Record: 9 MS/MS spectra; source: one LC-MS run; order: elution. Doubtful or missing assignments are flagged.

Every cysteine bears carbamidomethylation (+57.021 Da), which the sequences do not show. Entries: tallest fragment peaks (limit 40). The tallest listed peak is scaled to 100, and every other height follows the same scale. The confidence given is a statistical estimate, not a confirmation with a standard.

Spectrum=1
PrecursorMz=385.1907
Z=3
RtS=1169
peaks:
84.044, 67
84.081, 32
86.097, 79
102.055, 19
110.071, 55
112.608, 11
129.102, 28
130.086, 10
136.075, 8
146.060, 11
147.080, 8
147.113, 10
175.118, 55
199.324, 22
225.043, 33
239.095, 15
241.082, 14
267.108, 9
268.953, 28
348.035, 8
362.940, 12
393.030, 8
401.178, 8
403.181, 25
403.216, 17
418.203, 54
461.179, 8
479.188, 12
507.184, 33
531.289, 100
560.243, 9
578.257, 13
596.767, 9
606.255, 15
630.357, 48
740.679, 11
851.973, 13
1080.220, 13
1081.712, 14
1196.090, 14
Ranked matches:
1) QEEHVINER: strong
Peak assignments: {"84.044": "Imm-E-H2O", "86.097": "Imm-L/I", "102.055": "Imm-E", "110.071": "Imm-H", "175.118": "y1", "241.082": "b2-NH3", "267.108": "int EH", "401.178": "y3-NH3", "418.203": "y3", "507.184": "b4-NH3", "531.289": "y4", "606.255": "b5-NH3", "630.357": "y5"}

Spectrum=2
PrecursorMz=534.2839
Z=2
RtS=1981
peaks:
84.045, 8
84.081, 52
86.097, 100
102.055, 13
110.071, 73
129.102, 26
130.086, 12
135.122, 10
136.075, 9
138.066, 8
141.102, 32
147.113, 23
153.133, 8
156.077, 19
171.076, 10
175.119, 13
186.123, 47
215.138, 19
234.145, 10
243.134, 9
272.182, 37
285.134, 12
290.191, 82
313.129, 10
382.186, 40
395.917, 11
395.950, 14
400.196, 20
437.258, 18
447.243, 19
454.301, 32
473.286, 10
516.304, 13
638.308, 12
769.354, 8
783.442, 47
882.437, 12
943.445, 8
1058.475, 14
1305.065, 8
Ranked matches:
1) CHGLGLPVSK: weak
Peak assignments: {"84.081": "Imm-K-NH3", "86.097": "Imm-L/I", "110.071": "Imm-H", "129.102": "y1-H2O", "130.086": "y1-NH3", "147.113": "y1", "234.145": "y2", "272.182": "y5++", "638.308": "b6"}

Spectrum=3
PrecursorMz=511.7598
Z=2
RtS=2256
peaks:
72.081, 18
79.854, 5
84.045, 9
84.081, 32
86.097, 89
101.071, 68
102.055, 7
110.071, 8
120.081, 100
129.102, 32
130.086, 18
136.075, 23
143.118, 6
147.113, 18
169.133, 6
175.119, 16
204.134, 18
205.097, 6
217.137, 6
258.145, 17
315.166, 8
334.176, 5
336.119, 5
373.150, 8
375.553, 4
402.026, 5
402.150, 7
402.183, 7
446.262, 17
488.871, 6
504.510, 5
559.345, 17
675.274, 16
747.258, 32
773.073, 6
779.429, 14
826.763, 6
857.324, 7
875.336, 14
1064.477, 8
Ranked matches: none found

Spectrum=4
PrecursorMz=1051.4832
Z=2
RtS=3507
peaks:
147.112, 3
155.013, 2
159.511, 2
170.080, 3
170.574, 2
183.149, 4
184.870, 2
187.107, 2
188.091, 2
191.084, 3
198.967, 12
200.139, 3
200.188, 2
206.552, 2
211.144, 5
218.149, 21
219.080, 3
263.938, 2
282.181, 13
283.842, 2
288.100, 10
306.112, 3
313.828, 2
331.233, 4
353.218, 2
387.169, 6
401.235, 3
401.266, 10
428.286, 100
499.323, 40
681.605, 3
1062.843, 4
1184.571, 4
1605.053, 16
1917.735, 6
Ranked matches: none found

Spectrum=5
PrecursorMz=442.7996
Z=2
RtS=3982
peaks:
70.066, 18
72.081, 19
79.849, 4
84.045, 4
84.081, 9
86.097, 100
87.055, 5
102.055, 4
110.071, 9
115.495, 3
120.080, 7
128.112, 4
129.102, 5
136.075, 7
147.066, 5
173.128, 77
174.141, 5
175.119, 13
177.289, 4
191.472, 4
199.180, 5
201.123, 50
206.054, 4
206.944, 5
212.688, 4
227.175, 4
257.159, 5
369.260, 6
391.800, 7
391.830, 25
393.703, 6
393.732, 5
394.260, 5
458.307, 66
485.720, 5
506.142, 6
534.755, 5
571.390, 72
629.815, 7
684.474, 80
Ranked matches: no reliable match

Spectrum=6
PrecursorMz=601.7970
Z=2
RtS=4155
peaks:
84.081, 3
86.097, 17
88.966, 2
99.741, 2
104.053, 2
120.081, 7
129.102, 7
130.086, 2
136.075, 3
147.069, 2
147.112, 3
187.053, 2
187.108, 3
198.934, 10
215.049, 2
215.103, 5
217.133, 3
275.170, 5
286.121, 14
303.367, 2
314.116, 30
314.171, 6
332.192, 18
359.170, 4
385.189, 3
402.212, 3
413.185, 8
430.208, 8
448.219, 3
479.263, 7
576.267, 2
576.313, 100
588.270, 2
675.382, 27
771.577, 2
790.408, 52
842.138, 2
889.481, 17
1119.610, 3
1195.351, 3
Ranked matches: unknown

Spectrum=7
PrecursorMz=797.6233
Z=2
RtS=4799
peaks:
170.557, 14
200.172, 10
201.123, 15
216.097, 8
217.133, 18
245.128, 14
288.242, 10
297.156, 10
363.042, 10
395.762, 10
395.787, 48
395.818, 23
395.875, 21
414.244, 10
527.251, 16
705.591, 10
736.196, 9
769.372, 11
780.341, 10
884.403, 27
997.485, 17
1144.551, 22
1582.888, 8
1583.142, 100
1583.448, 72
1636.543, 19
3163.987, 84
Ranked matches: unassigned

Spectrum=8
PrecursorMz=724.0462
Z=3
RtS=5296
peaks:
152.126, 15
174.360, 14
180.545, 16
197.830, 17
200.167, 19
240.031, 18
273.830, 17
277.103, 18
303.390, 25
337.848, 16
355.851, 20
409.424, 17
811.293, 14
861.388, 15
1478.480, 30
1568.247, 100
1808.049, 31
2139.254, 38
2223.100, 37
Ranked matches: unknown

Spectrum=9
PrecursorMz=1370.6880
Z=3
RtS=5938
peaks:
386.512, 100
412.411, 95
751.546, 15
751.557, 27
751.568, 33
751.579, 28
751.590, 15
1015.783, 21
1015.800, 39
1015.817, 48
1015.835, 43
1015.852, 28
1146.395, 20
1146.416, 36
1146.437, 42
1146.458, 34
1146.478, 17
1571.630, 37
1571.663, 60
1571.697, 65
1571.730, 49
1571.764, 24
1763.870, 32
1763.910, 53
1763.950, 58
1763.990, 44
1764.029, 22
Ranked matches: not identified

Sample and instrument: Sample species: Schistosoma mansoni. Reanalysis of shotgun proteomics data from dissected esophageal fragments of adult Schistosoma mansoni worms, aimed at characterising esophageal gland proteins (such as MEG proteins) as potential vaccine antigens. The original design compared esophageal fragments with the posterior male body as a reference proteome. Experimental condition: material: esophageal fragment of adult worm; time: adult, 45 days after mouse infection. The protein sample was treated with trypsin for digestion. The instrument was Q Exactive HF.